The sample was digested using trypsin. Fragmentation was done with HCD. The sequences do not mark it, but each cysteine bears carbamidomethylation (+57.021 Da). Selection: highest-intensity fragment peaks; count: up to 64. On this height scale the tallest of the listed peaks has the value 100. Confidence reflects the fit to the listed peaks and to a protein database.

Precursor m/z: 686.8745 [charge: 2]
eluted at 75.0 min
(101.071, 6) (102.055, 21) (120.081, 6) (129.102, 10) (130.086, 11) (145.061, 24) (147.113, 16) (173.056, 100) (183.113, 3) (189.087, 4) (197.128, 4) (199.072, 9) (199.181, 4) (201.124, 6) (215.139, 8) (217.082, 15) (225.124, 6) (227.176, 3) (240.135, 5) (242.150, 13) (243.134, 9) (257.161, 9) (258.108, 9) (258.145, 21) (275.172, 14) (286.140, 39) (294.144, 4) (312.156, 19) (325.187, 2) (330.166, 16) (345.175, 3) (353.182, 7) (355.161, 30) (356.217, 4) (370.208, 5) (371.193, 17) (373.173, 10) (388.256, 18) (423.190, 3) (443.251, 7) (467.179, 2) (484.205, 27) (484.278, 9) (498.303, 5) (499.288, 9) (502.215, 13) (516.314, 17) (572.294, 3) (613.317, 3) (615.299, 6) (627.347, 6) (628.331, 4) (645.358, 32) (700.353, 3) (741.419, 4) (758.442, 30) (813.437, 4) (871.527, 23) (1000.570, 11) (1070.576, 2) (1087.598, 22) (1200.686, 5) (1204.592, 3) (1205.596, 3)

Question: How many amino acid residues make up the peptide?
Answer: Length: 11 residues.

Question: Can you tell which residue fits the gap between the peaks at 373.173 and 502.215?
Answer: A difference of 129.042 is observed; it matches glutamate (E), residue mass 129.043.

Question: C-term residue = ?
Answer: It is lysine (K).

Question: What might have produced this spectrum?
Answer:
1. [+43.0058]-ELSELIEQLQK (99%)

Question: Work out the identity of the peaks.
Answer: y1 at 147.113, y2 at 275.172, y3 at 388.256, y4 at 516.314, y5 at 645.358, y6 at 758.442, y7 at 871.527, y8 at 1000.570, y9 at 1087.598, y10 at 1200.686, b1 at 173.056, b2 at 286.140, b3 at 373.173, b4 at 502.215, b5 at 615.299, y1-H2O at 129.102, y1-NH3 at 130.086, y2-H2O at 257.161, y4-H2O at 498.303, y4-NH3 at 499.288, y5-H2O at 627.347, y5-NH3 at 628.331, y6-NH3 at 741.419, y9-NH3 at 1070.576, b3-H2O at 355.161, b4-H2O at 484.205, a1 at 145.061, a2 at 258.145, a3 at 345.175, LS-H2O internal at 183.113, SE-CO internal at 189.087, SE-H2O internal at 199.072, LI-CO internal at 199.181, LS internal at 201.124, EL-CO internal at 215.139, SE internal at 217.082, EL-H2O internal at 225.124, LI internal at 227.176, QL internal at 242.150, EL internal at 243.134, EQ internal at 258.108, LSE-H2O internal at 312.156, LSE internal at 330.166, IEQ-H2O internal at 353.182, ELI internal at 356.217, QLQ internal at 370.208, IEQ internal at 371.193, LSEL internal at 443.251, LIEQ internal at 484.278, immonium Q at 101.071, immonium E at 102.055

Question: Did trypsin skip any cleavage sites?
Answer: No missed sites.

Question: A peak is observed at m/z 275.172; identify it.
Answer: m/z 275.172 is due to y2, that is, the last 2 residues (QK), charge 1+.

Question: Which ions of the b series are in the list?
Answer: b1, b2, b3, b4 and b5.

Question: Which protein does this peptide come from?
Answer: Periplakin (PPL, O60437), residues 26 to 36.